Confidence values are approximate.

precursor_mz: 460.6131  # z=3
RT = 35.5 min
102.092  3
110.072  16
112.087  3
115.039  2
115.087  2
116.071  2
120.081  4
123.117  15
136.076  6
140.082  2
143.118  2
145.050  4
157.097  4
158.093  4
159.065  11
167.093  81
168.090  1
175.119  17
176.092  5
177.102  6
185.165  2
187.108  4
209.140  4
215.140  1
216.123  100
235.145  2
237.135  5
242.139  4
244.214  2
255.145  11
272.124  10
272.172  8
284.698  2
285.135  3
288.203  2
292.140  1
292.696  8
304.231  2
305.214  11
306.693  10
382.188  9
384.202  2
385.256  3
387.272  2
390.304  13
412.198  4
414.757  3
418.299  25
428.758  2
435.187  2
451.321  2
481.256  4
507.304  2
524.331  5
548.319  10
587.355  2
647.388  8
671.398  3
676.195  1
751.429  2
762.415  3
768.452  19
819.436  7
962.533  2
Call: [+304.2071]-LH[+57.0215]PFHVIR [probable, 90%]
Mods: a TMTpro tag on the N-terminus and carbamidomethylation on H2
Chemical formula: C59[13C]7H103N17[15N]2O13
Precursor error: +1.2 ppm
Explained intensity: 30%
Bonds covered: 7 of 7
Neutral mass: 1378.817 Da
Order not shown by the fragments: none
Assignments:
102.092  3 [none]
110.072  16 [immonium H]
112.087  3 [immonium R-NH3]
115.039  2 [none]
115.087  2 [none]
116.071  2 [none]
120.081  4 [immonium F]
123.117  15 [none]
136.076  6 [none]
140.082  2 [none]
143.118  2 [none]
145.050  4 [none]
157.097  4 [none]
158.093  4 [y1-NH3]
159.065  11 [none]
167.093  81 [none]
168.090  1 [none]
175.119  17 [y1]
176.092  5 [none]
177.102  6 [none]
185.165  2 [none]
187.108  4 [none]
209.140  4 [none]
215.140  1 [none]
216.123  100 [none]
235.145  2 [none]
237.135  5 [none]
242.139  4 [none]
244.214  2 [none]
255.145  11 [none]
272.124  10 [none]
272.172  8 [none]
284.698  2 [none]
285.135  3 [none]
288.203  2 [y2]
292.140  1 [none]
292.696  8 [none]
304.231  2 [none]
305.214  11 [tag ion]
306.693  10 [b2++]
382.188  9 [internal PFH]
384.202  2 [internal FHV]
385.256  3 [none]
387.272  2 [y3]
390.304  13 [a1]
412.198  4 [none]
414.757  3 [none]
418.299  25 [b1]
428.758  2 [b4++]
435.187  2 [none]
451.321  2 [none]
481.256  4 [internal PFHV]
507.304  2 [y4-NH3]
524.331  5 [y4]
548.319  10 [none]
587.355  2 [none]
647.388  8 [none]
671.398  3 [y5]
676.195  1 [none]
751.429  2 [y6-NH3]
762.415  3 [none]
768.452  19 [y6]
819.436  7 [none]
962.533  2 [y7]

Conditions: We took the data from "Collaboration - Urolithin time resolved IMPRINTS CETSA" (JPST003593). This sample is of Homo sapiens origin. The sample: strain: HEK293; material: cells; fraction: 18. Digestion enzyme: trypsin. The mass spectrometer used was Q Exactive, with HCD as the fragmentation method.